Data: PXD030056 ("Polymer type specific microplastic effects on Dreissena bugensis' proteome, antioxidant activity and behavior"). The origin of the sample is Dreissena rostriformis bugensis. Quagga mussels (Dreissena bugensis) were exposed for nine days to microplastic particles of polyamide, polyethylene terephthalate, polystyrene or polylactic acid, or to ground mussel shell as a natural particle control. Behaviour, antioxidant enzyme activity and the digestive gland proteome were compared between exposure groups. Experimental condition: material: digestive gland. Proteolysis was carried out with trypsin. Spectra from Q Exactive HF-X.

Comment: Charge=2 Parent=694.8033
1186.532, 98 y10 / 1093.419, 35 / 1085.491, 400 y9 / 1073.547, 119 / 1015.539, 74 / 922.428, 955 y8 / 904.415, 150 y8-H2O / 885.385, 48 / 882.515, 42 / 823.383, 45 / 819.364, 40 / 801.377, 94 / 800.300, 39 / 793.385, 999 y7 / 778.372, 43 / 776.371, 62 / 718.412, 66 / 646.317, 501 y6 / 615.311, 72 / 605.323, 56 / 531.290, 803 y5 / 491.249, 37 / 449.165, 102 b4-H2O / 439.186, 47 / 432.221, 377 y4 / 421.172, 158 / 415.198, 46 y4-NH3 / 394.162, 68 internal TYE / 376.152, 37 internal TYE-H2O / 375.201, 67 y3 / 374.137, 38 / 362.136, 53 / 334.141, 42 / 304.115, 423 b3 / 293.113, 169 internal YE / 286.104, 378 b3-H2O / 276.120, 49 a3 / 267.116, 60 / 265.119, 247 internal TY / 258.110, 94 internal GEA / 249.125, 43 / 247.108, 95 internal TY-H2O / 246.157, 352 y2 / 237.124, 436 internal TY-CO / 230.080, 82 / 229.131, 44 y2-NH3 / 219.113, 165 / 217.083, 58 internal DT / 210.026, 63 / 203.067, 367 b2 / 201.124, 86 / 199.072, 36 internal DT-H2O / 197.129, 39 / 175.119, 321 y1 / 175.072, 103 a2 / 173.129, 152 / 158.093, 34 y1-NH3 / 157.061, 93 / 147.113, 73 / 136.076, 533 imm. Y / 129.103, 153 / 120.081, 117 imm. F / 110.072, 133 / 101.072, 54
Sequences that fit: {"SDTYEFDVGEAR": 0.99}
Mods: none | Molecular formula: C59H85N15O24 | Calculated mass: 1387.5892 Da | Error: +2.1 ppm | Intensity explained: 78% | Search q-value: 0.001 | From protein: Tr-type G domain-containing protein (DPMN_107685, A0A9D4K7C8) | Residues: 630-641 | Measured neutral mass: 1387.592 Da | Cleavage: one end was not made by the enzyme | Residues whose order the peaks leave open: S1-D2